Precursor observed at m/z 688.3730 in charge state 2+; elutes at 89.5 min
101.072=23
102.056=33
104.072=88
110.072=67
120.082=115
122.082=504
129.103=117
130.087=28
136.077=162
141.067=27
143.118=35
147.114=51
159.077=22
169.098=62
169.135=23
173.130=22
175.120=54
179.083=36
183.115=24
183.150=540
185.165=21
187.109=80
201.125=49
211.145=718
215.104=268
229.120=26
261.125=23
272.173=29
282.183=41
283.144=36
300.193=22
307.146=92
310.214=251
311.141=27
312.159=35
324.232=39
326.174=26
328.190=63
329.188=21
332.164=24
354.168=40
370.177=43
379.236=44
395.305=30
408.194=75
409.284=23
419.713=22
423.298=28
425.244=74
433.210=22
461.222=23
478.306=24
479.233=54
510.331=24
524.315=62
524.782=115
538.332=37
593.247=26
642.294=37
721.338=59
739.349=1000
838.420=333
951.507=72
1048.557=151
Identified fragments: y_6+ = 739.35; LP internal = 211.15; LP-CO internal = 183.15; y_7+ = 838.42; b_2+ = 215.10; PIV internal = 310.21; imm Y = 136.08; y_9+ = 1048.56; y_1-H2O+ = 129.10; y_9++ = 524.78; y_2+ = 307.15; a_2+ = 187.11; y_3+ = 408.19; b_4+ = 425.24; y_8+ = 951.51; b_3+ = 328.19; y_6-H2O+ = 721.34; y_4+ = 479.23; y_1+ = 147.11; DL-CO internal = 201.13; y_6++ = 370.18; LPI internal = 324.23; b_5+ = 538.33; y_5+ = 642.29; LPIV internal = 423.30; y_1-NH3+ = 130.09; DL internal = 229.12; PYATC[+57.0215] internal = 593.25; DLP internal = 326.17; a_5+ = 510.33; PYA internal = 332.16; y_4-H2O+ = 461.22; PY internal = 261.13; PYAT internal = 433.21; a_3+ = 300.19; y_7++ = 419.71
Top candidate: VDLPIVPYATC[+57.0215]K
Assignment confidence: near certain
Modified residues: carbamidomethylation on C11; Molecular formula: C63H102N14O18S; Monoisotopic mass: 1374.7217 Da; Explained intensity: 75%; Bonds covered: 10 of 11; From protein: Serine protease, putative (IscW_ISCW016684, B7P8D5); Residues the ladder does not order: V1-D2

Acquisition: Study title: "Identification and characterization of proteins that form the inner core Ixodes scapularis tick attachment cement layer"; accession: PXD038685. The study covers Ixodes scapularis and Oryctolagus cuniculus. Sample details: extract: urea protein extract, trypsin digest. For digestion, trypsin was used. Instrument used: Q Exactive HF.